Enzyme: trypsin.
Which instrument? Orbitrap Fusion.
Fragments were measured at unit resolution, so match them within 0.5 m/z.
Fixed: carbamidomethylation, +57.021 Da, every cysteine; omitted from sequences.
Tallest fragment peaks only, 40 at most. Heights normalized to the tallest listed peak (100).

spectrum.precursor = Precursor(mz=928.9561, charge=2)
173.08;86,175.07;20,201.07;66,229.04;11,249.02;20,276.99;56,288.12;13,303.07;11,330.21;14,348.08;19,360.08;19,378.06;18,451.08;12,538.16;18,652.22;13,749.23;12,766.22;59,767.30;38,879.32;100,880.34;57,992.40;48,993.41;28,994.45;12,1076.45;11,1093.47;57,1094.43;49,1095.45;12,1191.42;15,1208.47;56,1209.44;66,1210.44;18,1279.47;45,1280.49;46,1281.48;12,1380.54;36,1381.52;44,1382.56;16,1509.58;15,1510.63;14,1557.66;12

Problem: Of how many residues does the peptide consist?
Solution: 16 residues.

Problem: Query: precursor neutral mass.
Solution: 1855.898 Da, which is the difference m/z − 1.00728 multiplied by 2.

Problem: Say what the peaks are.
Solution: 173.08 [a2], 175.07 [y1], 201.07 [b2], 330.21 [b3-H2O], 348.08 [b3], 451.08 [y3], 538.16 [y4], 652.22 [y5], 749.23 [y6-NH3], 766.22 [y6], 767.30 [y6 isotope], 879.32 [y7], 880.34 [y7 isotope], 992.40 [y8], 993.41 [y8 isotope], 1076.45 [y9-NH3], 1093.47 [y9], 1094.43 [y9 isotope], 1191.42 [y10-NH3], 1208.47 [y10], 1279.47 [y11], 1380.54 [y12], 1509.58 [y13], 1510.63 [y13 isotope]

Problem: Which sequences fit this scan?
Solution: TVFETADTIINNSFER
Posterior probability: 0.99
Also possible: -

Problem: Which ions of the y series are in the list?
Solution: y1, y3, y4, y5, y6, y7, y8, y9, y10, y11, y12 and y13.

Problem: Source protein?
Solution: Asparagine--tRNA ligase (asnS, Q112U9), residues 292 to 307.

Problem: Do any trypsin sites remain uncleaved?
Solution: No, none.

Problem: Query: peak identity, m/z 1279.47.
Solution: The annotation at m/z 1279.47 is y11, which stands for the last 11 residues (ADTIINNSFER), charge 1+.